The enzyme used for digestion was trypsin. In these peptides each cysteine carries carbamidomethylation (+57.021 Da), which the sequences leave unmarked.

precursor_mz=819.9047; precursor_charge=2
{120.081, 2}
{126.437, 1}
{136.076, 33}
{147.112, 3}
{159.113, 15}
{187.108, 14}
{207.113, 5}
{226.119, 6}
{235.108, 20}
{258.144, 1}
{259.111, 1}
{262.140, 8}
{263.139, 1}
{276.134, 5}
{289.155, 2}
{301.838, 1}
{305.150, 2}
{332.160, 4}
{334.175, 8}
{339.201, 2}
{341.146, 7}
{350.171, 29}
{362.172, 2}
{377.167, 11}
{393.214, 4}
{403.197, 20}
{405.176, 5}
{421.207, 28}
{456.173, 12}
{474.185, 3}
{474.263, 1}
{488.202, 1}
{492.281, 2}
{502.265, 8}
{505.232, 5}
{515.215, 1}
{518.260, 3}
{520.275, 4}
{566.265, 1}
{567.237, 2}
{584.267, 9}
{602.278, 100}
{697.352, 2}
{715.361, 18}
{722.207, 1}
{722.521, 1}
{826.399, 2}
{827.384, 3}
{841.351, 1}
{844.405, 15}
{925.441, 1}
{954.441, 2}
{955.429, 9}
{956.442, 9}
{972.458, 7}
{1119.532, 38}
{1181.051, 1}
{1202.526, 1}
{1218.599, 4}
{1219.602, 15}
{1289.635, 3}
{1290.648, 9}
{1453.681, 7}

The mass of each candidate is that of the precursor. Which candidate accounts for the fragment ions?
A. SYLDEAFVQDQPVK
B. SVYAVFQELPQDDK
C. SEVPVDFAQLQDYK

B; SVYAVFQELPQDDK. Matched b and y ions: 2 for A, 14 for B and 1 for C.

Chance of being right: 99%
Fragment annotation:
| m/z | ion |
|---|---|
| 147.11 | y1 |
| 262.14 | y2 |
| 377.17 | y3 |
| 602.28 | y5 |
| 715.36 | y6 |
| 844.41 | y7 |
| 972.46 | y8 |
| 1119.53 | y9 |
| 1218.60 | y10 |
| 1289.64 | y11 |
| 187.11 | b2 |
| 350.17 | b3 |
| 421.21 | b4 |
| 520.28 | b5 |
| 488.20 | y4-NH3 |
| 584.27 | y5-H2O |
| 697.35 | y6-H2O |
| 826.40 | y7-H2O |
| 827.38 | y7-NH3 |
| 955.43 | y8-NH3 |
| 332.16 | b3-H2O |
| 403.20 | b4-H2O |
| 502.27 | b5-H2O |
| 159.11 | a2 |
| 393.21 | a4 |
| 492.28 | a5 |
| 207.11 | internal YA-CO |
| 226.12 | internal PQ |
| 235.11 | internal YA |
| 263.14 | internal VY |
| 276.13 | internal FQ |
| 334.18 | internal VYA |
| 339.20 | internal LPQ |
| 341.15 | internal PQD |
| 405.18 | internal FQE |
| 456.17 | internal PQDD |
| 518.26 | internal FQEL |
| 120.08 | immonium F |
| 136.08 | immonium Y |